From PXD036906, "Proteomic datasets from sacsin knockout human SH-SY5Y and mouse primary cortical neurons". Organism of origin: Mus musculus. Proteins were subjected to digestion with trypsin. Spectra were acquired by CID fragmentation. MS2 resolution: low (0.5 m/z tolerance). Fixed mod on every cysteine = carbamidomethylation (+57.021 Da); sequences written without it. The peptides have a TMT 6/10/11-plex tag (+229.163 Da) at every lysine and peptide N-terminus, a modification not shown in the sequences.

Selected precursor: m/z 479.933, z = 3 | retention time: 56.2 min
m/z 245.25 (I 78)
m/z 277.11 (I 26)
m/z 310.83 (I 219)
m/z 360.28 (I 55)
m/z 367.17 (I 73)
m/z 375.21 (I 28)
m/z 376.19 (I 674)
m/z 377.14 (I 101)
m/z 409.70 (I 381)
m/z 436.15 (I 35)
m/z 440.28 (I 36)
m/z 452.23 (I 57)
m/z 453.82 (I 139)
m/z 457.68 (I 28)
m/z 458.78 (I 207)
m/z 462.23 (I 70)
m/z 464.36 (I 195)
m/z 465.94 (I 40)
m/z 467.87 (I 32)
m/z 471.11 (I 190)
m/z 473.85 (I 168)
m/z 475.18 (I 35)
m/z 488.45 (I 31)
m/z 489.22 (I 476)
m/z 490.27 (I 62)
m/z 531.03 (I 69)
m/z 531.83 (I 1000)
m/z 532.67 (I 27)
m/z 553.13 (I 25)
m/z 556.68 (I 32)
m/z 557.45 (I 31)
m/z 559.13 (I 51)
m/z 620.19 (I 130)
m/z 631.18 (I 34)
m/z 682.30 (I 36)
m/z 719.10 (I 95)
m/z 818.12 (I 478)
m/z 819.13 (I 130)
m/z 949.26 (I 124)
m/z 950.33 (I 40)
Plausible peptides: {"NEMDVMIK": "95%"}
Formula: C56[13C]8H110N12[15N]2O18S2 | Bond coverage: 4 of 7 | Source protein: Inositol monophosphatase 1 (Impa1, O55023) | Position in protein: 29-36 | Organism: Mus musculus | Measured neutral mass: 1436.777 Da | Residues whose order the peaks leave open: N1-D4
What each peak is:
y1 376.19
y2 489.22
y3 620.19
y3(2+) 310.83
b4 719.10
b5 818.12
b5(2+) 409.70
b6 949.26
b6(2+) 475.18
b7(2+) 531.83
y2-H2O 471.11
precursor-H2O(3+) 473.85
y1+i 377.14
y2+i 490.27
b5+i 819.13
b6+i 950.33